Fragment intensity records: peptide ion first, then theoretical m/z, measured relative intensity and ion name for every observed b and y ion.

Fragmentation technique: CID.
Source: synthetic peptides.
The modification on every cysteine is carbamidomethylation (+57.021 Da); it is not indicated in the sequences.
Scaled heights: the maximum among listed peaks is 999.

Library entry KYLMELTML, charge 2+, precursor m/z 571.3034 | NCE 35
263.142	143	y2
292.166	10	b2
333.170	1	b5 2+
364.190	83	y3
405.250	71	b3
440.236	999	b7 2+
477.274	169	y4
505.756	279	b8 2+
536.290	151	b4
606.317	95	y5
665.333	182	b5
737.357	61	y6
778.417	181	b6
850.441	13	y7
879.464	310	b7
1010.505	341	b8
1013.505	3	y8

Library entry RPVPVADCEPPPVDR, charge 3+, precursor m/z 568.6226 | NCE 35
175.119	13	y1
177.118	1	b3 2+
195.111	7	y3 2+
243.637	16	y4 2+
254.161	24	b2
275.179	1	b5 2+
290.146	66	y2
292.164	107	y5 2+
310.698	6	b6 2+
340.690	999	y6 2+
353.230	51	b3
368.211	37	b7 2+
389.214	9	y3
405.211	36	y7 2+
448.226	117	b8 2+
450.282	3	b4
485.227	73	y8 2+
486.267	115	y4
512.748	826	b9 2+
542.740	49	y9 2+
549.351	50	b5
561.274	88	b10 2+
583.320	162	y5
609.800	15	b11 2+
620.388	88	b6
627.793	2	y11 2+
658.327	5	b12 2+
676.319	40	y12 2+
680.373	834	y6
707.861	53	b13 2+
725.853	81	y13 2+
735.415	98	b7
765.375	26	b14 2+
809.415	73	y7
895.445	41	b8
969.446	8	y8
1024.488	345	b9
1084.473	2	y9
1121.541	2	b10
1155.510	1	y10

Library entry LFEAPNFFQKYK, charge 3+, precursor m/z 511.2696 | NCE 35
147.113	1	y1
261.160	162	b2
310.176	2	y2
357.203	3	y5 2+
390.202	20	b3
430.737	2	y6 2+
438.271	1	y3
461.239	12	b4
487.758	1	y7 2+
536.285	78	y8 2+
558.292	1	b5
566.330	5	y4
571.803	175	y9 2+
636.325	999	y10 2+
672.335	5	b6
693.348	1	b11 2+
709.859	308	y11 2+
713.398	6	y5
819.404	2	b7
860.466	1	y6
974.509	2	y7
1071.562	1	y8
1094.531	1	b9

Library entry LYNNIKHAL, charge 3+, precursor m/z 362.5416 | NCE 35
132.102	12	y1
203.139	12	y2
277.155	39	b2
291.192	6	y5 2+
348.214	37	y6 2+
373.713	1	b6 2+
391.198	2	b3
405.235	265	y7 2+
442.243	23	b7 2+
468.293	15	y4
477.761	102	b8 2+
486.767	999	y8 2+
505.241	11	b4
581.377	5	y5
618.325	2	b5
695.420	4	y6
746.420	1	b6
809.463	1	y7

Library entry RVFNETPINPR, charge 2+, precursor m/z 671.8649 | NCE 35
256.177	85	b2
272.172	351	y2
349.203	11	y6 2+
374.193	27	b6 2+
386.215	109	y3
403.245	86	b3
413.725	44	y7 2+
479.261	38	b8 2+
499.299	67	y4
517.288	168	b4
536.283	51	b9 2+
544.280	28	y9 2+
584.809	50	b10 2+
596.352	417	y5
646.331	832	b5
697.399	999	y6
747.378	439	b6
826.442	175	y7
844.431	26	b7
940.485	199	y8
957.515	385	b8
1071.558	881	b9
1087.553	245	y9
1168.611	145	b10
1186.621	405	y10

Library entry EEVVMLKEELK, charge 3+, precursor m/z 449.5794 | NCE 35
147.113	17	y1
195.123	14	y3 2+
259.092	5	b2
260.197	166	y2
323.692	64	y5 2+
358.161	1	b3
380.234	195	y6 2+
389.239	17	y3
415.228	3	b7 2+
445.754	28	y7 2+
457.229	1	b4
479.749	1	b8 2+
495.289	999	y8 2+
518.282	56	y4
544.823	275	y9 2+
588.270	1	b5
600.813	6	b10 2+
609.344	3	y10 2+
646.377	155	y5
701.354	1	b6
759.461	42	y6
829.449	1	b7
989.570	1	y8
1087.534	1	b9

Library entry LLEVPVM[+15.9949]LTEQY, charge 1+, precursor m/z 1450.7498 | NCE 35
439.182	7	y3
455.286	17	b4
540.230	105	y4
552.339	10	b5
651.408	67	b6
653.314	52	y5
798.443	85	b7
800.349	135	y6
899.418	16	y7
911.527	124	b8
996.471	999	y8
1012.575	82	b9
1095.539	202	y9
1141.617	230	b10
1224.582	75	y10
1269.676	539	b11
1337.666	7	y11

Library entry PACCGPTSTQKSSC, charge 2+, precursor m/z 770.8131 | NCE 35
266.081	140	y2
329.128	329	b3
353.113	133	y3
399.177	49	y7 2+
481.208	687	y4
489.158	297	b4
498.227	16	y9 2+
526.737	22	y10 2+
546.180	197	b5
594.760	80	b11 2+
606.753	101	y11 2+
609.266	239	y5
638.276	722	b12 2+
643.233	242	b6
681.792	750	b13 2+
686.768	999	y12 2+
710.314	761	y6
722.287	325	y13 2+
744.280	912	b7
797.346	720	y7
831.312	258	b8
898.393	133	y8
932.360	117	b9
995.446	822	y9
1052.468	836	y10
1060.419	568	b10
1188.514	590	b11
1212.498	476	y11
1275.546	137	b12
1362.578	174	b13
1372.529	271	y12
1443.566	84	y13

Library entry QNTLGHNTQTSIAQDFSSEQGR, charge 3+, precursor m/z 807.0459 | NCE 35
232.140	38	y2
243.109	12	b2
245.124	7	y4 2+
326.164	21	b6 2+
332.156	13	y6 2+
344.156	16	b3
360.199	225	y3
383.186	2	b7 2+
405.691	15	y7 2+
433.709	18	b8 2+
457.241	17	b4
463.204	18	y8 2+
489.242	309	y4
514.262	35	b5
527.233	130	y9 2+
548.263	46	b10 2+
562.752	175	y10 2+
576.274	588	y5
591.779	132	b11 2+
619.294	84	y11 2+
648.321	169	b12 2+
651.321	71	b6
663.306	842	y6
683.839	306	b13 2+
713.334	78	y13 2+
747.868	519	b14 2+
765.364	37	b7
777.363	51	y14 2+
810.374	28	y7
827.887	41	y15 2+
866.411	50	b8
878.916	485	b16 2+
884.908	36	y16 2+
922.432	237	b17 2+
925.401	697	y8
953.438	24	y17 2+
965.948	192	b18 2+
981.949	68	y18 2+
994.470	110	b9
1030.469	323	b19 2+
1038.491	44	y19 2+
1053.460	797	y9
1094.499	477	b20 2+
1095.518	179	b10
1123.009	102	b21 2+
1124.497	999	y10
1182.550	66	b11
1237.581	90	y11
1295.634	129	b12
1324.613	54	y12
1366.671	92	b13
1425.661	31	y13
1494.729	3	b14
1609.756	4	b15
1654.767	3	y15

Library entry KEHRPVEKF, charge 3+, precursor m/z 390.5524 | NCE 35
166.086	400	y1
258.145	104	b2
276.156	150	b4 2+
294.181	153	y2
310.176	246	y5 2+
374.217	515	b6 2+
395.204	10	b3
423.224	41	y3
438.738	297	b7 2+
456.756	999	y7 2+
502.785	677	b8 2+
521.277	715	y8 2+
619.345	172	y5
747.426	67	b6
775.446	22	y6
876.469	47	b7